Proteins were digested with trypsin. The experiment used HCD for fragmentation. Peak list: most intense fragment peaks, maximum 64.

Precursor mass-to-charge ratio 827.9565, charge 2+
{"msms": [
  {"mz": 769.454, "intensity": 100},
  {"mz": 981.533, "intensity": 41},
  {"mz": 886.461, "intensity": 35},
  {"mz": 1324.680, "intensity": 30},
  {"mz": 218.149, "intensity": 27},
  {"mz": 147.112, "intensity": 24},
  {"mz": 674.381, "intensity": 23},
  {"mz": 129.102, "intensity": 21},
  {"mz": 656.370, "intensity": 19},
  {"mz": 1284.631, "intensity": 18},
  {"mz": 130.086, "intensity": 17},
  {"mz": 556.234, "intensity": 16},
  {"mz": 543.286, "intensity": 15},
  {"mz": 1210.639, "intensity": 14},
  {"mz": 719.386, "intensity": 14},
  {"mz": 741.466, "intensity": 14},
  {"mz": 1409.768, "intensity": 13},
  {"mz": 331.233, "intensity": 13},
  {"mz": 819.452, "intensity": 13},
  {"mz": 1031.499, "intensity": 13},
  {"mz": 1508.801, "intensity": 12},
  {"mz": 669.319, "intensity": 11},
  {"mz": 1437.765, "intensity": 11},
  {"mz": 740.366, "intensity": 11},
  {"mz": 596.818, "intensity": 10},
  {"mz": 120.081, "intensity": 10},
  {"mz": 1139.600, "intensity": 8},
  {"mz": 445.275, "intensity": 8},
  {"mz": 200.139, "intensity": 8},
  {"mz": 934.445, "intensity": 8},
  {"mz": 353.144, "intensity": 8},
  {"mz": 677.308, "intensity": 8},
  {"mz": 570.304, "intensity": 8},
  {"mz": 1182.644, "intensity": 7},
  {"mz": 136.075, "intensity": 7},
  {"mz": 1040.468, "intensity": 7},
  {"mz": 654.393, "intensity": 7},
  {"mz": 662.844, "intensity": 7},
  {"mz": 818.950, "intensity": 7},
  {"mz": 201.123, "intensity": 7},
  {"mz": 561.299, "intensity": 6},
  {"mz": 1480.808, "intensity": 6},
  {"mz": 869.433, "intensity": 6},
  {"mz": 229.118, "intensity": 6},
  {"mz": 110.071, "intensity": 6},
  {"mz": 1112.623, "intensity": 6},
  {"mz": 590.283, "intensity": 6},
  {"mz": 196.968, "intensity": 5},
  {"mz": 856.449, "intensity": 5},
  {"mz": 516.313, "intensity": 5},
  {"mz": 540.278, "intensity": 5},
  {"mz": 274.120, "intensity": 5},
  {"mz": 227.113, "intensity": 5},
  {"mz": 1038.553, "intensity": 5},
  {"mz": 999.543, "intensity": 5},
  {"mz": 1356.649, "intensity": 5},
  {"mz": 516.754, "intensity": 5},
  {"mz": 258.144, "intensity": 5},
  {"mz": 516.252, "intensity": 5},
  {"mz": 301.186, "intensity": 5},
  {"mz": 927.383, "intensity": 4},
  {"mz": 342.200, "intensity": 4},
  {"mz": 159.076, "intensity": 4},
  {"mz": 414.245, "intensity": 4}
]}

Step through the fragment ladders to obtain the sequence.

From precursor m/z 827.9565 and charge 2+, the neutral mass comes to 1653.898 Da.

Series: y; read from: C-terminus; start: water plus a proton (19.018):
y1 147.112: +128.094 = K
y2 218.149: +71.037 = A
y3 331.233: +113.084 = L/I
y4 445.275: +114.042 = N
y5 516.313: +71.038 = A
y7 674.381: +158.068 = a gap, perhaps A + S, or G + T
y9 886.461: +212.080 = a gap, perhaps D + P
y10 999.543: +113.082 = L/I
y11 1112.623: +113.080 = L/I
End of the y ladder to MH+: 542.28 = an unassigned stretch

From a start of one proton (1.007), the b ions read from the N-terminal end:
b(n) 414.245: +413.238 = an unassigned stretch
b(n) 543.286: +129.041 = E
b(n) 656.370: +113.084 = L/I
b(n) 769.454: +113.084 = L/I
b(n) 981.533: +212.079 = a gap, perhaps D + P
b(n) 1038.553: +57.020 = G
b(n) 1139.600: +101.047 = T
b(n) 1210.639: +71.039 = A
b(n) 1324.680: +114.041 = N
b(n) 1437.765: +113.085 = L/I
b(n) 1508.801: +71.036 = A
MH+ - H2O - last b ion: 128.09 = K

Sequence with mass gaps: [gap 413.238]ELL[gap 212.079]GTANLAK. L = Leu or Ile.

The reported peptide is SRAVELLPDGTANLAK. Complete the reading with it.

413.238: SRAV, 413.239 by calculation
212.079: PD, 212.080 by calculation
The whole peptide comes to 1653.905 Da, against 1653.898 measured.

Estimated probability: 99%
Fragment annotation: 769.45 is b7, 981.53 is b9, 886.46 is y9, 1324.68 is b13, 218.15 is y2, 147.11 is y1, 674.38 is y7, 129.10 is y1-18, 656.37 is b6, 130.09 is y1-17, 556.23 is int PDGTAN, 543.29 is b5, 1210.64 is b12, 719.39 is b14^2, 1409.77 is a14, 331.23 is y3, 819.45 is p-18^2 13C, 1508.80 is b15, 1437.77 is b14, 596.82 is b12-18^2, 1139.60 is b11, 445.28 is y4, 200.14 is y2-18, 570.30 is b11^2, 1182.64 is a12, 662.84 is b13^2, 818.95 is p-18^2, 201.12 is y2-17, 561.30 is b11-18^2, 1480.81 is a15, 869.43 is y9-17, 229.12 is int VE, 1112.62 is y11, 516.31 is y5, 227.11 is b2-17, 1038.55 is b10, 999.54 is y10, 342.20 is int VEL, 159.08 is int GT, 414.25 is b4